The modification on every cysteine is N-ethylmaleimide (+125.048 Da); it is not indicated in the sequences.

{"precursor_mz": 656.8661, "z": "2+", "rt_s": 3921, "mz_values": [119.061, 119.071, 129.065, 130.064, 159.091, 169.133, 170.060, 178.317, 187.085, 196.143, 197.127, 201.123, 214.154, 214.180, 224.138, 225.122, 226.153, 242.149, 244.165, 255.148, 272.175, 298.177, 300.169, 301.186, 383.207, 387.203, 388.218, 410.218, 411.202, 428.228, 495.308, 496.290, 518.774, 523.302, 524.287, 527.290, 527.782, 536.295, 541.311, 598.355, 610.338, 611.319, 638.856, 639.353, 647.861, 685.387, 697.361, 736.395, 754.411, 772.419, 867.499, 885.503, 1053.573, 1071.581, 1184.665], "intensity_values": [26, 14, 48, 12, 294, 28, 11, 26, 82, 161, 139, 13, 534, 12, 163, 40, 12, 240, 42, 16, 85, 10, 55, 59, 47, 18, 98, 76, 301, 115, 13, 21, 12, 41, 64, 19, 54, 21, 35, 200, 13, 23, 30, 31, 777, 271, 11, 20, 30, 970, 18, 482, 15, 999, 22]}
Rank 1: QIWLSSPISGPK
Match probability: 99%
Calculated monoisotopic mass: 1311.7187 Da
Precursor mass error: -0.8 ppm
Precursor neutral mass: 1311.718 Da
Order not shown by the fragments: P7-I8, P11-K12
Ions assigned: {"immonium W": 159.091, "int. LS": 201.123, "a2": 214.154, "b2-H2O": 224.138, "b2-NH3": 225.122, "y2-H2O": 226.153, "b2": 242.149, "y2": 244.165, "int. IW-CO": 272.175, "int. SPI": 298.177, "int. IW": 300.169, "y3": 301.186, "int. WLS": 387.203, "y4": 388.218, "b3-H2O": 410.218, "b3-NH3": 411.202, "b3": 428.228, "b4-H2O": 523.302, "b4-NH3": 524.287, "y10-H2O²⁺": 527.290, "y10-NH3²⁺": 527.782, "y10²⁺": 536.295, "b4": 541.311, "y6": 598.355, "b5-H2O": 610.338, "b5-NH3": 611.319, "p-H2O²⁺": 647.861, "y7": 685.387, "b6-H2O": 697.361, "y8-H2O": 754.411, "y8": 772.419, "y9-H2O": 867.499, "y9": 885.503, "y10-H2O": 1053.573, "y10": 1071.581, "y11": 1184.665}

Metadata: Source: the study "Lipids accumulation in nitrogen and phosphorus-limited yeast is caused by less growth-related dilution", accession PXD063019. Species listed for the study: Yarrowia lipolytica and Rhodotorula toruloides. Conditions of this sample: strain: IFO0880; material: cells; method: label-free data-dependent acquisition, Orbitrap Fusion Lumos. Peptides were produced with trypsin as the protease. Fragmentation method: HCD.